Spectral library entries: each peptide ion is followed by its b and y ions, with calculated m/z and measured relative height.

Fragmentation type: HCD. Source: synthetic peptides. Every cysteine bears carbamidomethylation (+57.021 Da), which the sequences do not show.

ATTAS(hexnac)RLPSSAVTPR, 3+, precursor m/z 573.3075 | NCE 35
173.0921 (Intensität 37) "b2",
175.1190 (Intensität 33) "y1",
272.1717 (Intensität 27) "y2",
373.2194 (Intensität 20) "y3",
407.7245 (Intensität 7) "y8^2+",
452.7404 (Intensität 4) "b7^2+",
472.2878 (Intensität 13) "y4",
542.3171 (Intensität 4) "y10^2+",
543.3250 (Intensität 14) "y5",
630.3569 (Intensität 51) "y6",
687.3728 (Intensität 27) "y11^2+",
717.3890 (Intensität 21) "y7",
722.8914 (Intensität 41) "y12^2+",
773.4152 (Intensität 87) "y13^2+",
814.4418 (Intensität 100) "y8",
927.5258 (Intensität 43) "y9"

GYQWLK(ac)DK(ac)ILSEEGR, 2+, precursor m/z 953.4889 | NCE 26
175.1190 (Intensität 4) "y1",
221.0921 (Intensität 13) "b2",
232.1404 (Intensität 17) "y2",
349.1506 (Intensität 47) "b3",
361.1830 (Intensität 21) "y3",
490.2256 (Intensität 24) "y4",
535.2300 (Intensität 27) "b4",
577.2576 (Intensität 78) "y5",
629.8355 (Intensität 8) "y10^2+",
648.3140 (Intensität 22) "b5",
686.3776 (Intensität 5) "y11^2+",
690.3417 (Intensität 70) "y6",
773.4010 (Intensität 2) "b12^2+",
779.4172 (Intensität 22) "y12^2+",
803.4258 (Intensität 32) "y7",
818.4196 (Intensität 19) "b6",
843.4465 (Intensität 9) "y13^2+",
866.4330 (Intensität 3) "b14^2+",
933.4465 (Intensität 6) "b7",
973.5313 (Intensität 30) "y8",
1088.5582 (Intensität 80) "y9",
1103.5520 (Intensität 15) "b8",
1216.6361 (Intensität 17) "b9",
1258.6638 (Intensität 100) "y10",
1329.7201 (Intensität 10) "b10",
1371.7478 (Intensität 56) "y11",
1416.7522 (Intensität 1) "b11",
1557.8271 (Intensität 32) "y12"

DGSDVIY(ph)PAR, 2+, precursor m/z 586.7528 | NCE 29
173.0557 (Intensität 10) "b2",
175.1190 (Intensität 5) "y1",
260.0877 (Intensität 10) "b3",
343.2088 (Intensität 24) "y3",
350.1649 (Intensität 8) "y5^2+",
375.1147 (Intensität 27) "b4",
399.6991 (Intensität 9) "y6^2+",
474.1831 (Intensität 13) "b5",
586.2385 (Intensität 56) "y4",
699.3226 (Intensität 100) "y5",
798.3910 (Intensität 29) "y6",
913.4179 (Intensität 23) "y7",
1000.4500 (Intensität 3) "y8"

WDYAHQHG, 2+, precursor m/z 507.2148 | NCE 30
213.0982 (Intensität 46) "y2",
239.6115 (Intensität 10) "y4^2+",
275.1300 (Intensität 6) "y5^2+",
302.1135 (Intensität 77) "b2",
341.1568 (Intensität 27) "y3",
356.6617 (Intensität 42) "y6^2+",
414.1752 (Intensität 23) "y7^2+",
465.1768 (Intensität 18) "b3",
469.6988 (Intensität 10) "b7^2+",
478.2157 (Intensität 65) "y4",
549.2528 (Intensität 51) "y5",
673.2729 (Intensität 14) "b5",
712.3162 (Intensität 99) "y6",
801.3315 (Intensität 5) "b6",
827.3431 (Intensität 100) "y7"

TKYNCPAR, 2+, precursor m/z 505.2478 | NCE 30
175.1190 (Intensität 6) "y1",
230.1499 (Intensität 22) "b2",
343.2088 (Intensität 3) "y3",
393.2133 (Intensität 7) "b3",
454.7240 (Intensität 17) "y7^2+",
503.2395 (Intensität 8) "y4",
617.2824 (Intensität 28) "y5",
780.3458 (Intensität 100) "y6"

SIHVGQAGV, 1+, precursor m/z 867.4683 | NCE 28
338.1823 (Intensität 100) "b3",
431.2249 (Intensität 2) "y5",
437.2507 (Intensität 75) "b4",
494.2722 (Intensität 20) "b5",
530.2933 (Intensität 15) "y6",
622.3307 (Intensität 41) "b6",
667.3522 (Intensität 63) "y7",
693.3679 (Intensität 53) "b7",
750.3893 (Intensität 19) "b8"

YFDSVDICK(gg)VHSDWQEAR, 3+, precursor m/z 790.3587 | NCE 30
175.1190 (Intensität 10) "y1",
246.1561 (Intensität 17) "y2",
311.1390 (Intensität 28) "b2",
375.1987 (Intensität 8) "y3",
426.1660 (Intensität 23) "b3",
503.2572 (Intensität 9) "y4",
513.1980 (Intensität 8) "b4",
514.7308 (Intensität 4) "y8^2+",
685.3340 (Intensität 13) "y10^2+",
689.3365 (Intensität 33) "y5",
727.2933 (Intensität 2) "b6",
765.3493 (Intensität 47) "y11^2+",
804.3635 (Intensität 13) "y6",
821.8914 (Intensität 40) "y12^2+",
879.4048 (Intensität 89) "y13^2+",
891.3955 (Intensität 41) "y7",
928.9390 (Intensität 30) "y14^2+",
972.4551 (Intensität 45) "y15^2+",
1028.4545 (Intensität 68) "y8",
1029.9685 (Intensität 100) "y16^2+",
1103.5027 (Intensität 20) "y17^2+",
1127.5228 (Intensität 25) "y9",
1369.6608 (Intensität 6) "y10",
1529.6914 (Intensität 6) "y11"

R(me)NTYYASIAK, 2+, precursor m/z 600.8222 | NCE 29
147.1128 (Intensität 52) "y1",
218.1499 (Intensität 83) "y2",
331.2340 (Intensität 11) "y3",
356.6743 (Intensität 3) "b5^2+",
386.2146 (Intensität 3) "b3",
392.1928 (Intensität 14) "b6^2+",
418.2660 (Intensität 12) "y4",
435.7089 (Intensität 18) "b7^2+",
527.7695 (Intensität 3) "b9^2+",
549.2780 (Intensität 12) "b4",
652.3665 (Intensität 2) "y6",
712.3413 (Intensität 19) "b5",
783.3784 (Intensität 34) "b6",
870.4105 (Intensität 100) "b7",
983.4945 (Intensität 83) "b8",
1030.5204 (Intensität 3) "y9",
1054.5316 (Intensität 79) "b9"

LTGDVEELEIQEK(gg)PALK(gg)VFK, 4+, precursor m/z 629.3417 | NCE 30
147.1128 (Intensität 11) "y1",
197.1284 (Intensität 5) "y3^2+",
215.1390 (Intensität 21) "b2",
294.1812 (Intensität 16) "y2",
318.1974 (Intensität 2) "y4^2+",
387.1874 (Intensität 7) "b4",
393.2496 (Intensität 11) "y3",
458.7844 (Intensität 21) "y7^2+",
486.2558 (Intensität 12) "b5",
579.8533 (Intensität 13) "y8^2+",
591.0086 (Intensität 3) "y13^3+",
615.2985 (Intensität 13) "b6",
635.3875 (Intensität 27) "y4",
644.3746 (Intensität 9) "y9^2+",
708.4039 (Intensität 18) "y10^2+",
744.3410 (Intensität 33) "b7",
748.4716 (Intensität 14) "y5",
764.9459 (Intensität 37) "y11^2+",
819.5087 (Intensität 8) "y6",
829.4672 (Intensität 27) "y12^2+",
857.4251 (Intensität 10) "b8",
886.0093 (Intensität 17) "y13^2+",
916.5615 (Intensität 100) "y7",
950.5306 (Intensität 12) "y14^2+",
986.4677 (Intensität 16) "b9",
1015.0519 (Intensität 15) "y15^2+",
1064.5861 (Intensität 3) "y16^2+",
1099.5518 (Intensität 3) "b10",
1158.6993 (Intensität 7) "y8",
1287.7419 (Intensität 10) "y9"

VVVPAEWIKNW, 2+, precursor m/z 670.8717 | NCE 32
199.1441 (Intensität 100) "b2",
205.0972 (Intensität 5) "y1",
298.2125 (Intensität 10) "b3",
319.1401 (Intensität 9) "y2",
447.2350 (Intensität 22) "y3",
522.2691 (Intensität 38) "y8^2+",
560.3191 (Intensität 10) "y4",
571.8033 (Intensität 8) "y9^2+",
746.3984 (Intensität 9) "y5",
875.4410 (Intensität 8) "y6",
946.4781 (Intensität 7) "y7",
1043.5309 (Intensität 44) "y8",
1142.5994 (Intensität 6) "y9"

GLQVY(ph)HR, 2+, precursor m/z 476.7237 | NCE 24
171.1128 (Intensität 30) "b2",
175.1190 (Intensität 12) "y1",
299.1714 (Intensität 43) "b3",
312.1779 (Intensität 12) "y2",
391.6709 (Intensität 83) "y5^2+",
398.2398 (Intensität 6) "b4",
448.2129 (Intensität 17) "y6^2+",
555.2075 (Intensität 60) "y3",
641.2695 (Intensität 2) "b5",
654.2759 (Intensität 100) "y4",
782.3345 (Intensität 17) "y5"

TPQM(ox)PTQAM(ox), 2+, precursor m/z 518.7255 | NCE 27
166.0532 (Intensität 100) "y1",
237.0903 (Intensität 54) "y2",
474.2017 (Intensität 26) "b4",
563.2494 (Intensität 10) "y5",
672.3021 (Intensität 6) "b6",
800.3607 (Intensität 29) "b7",
871.3978 (Intensität 37) "b8"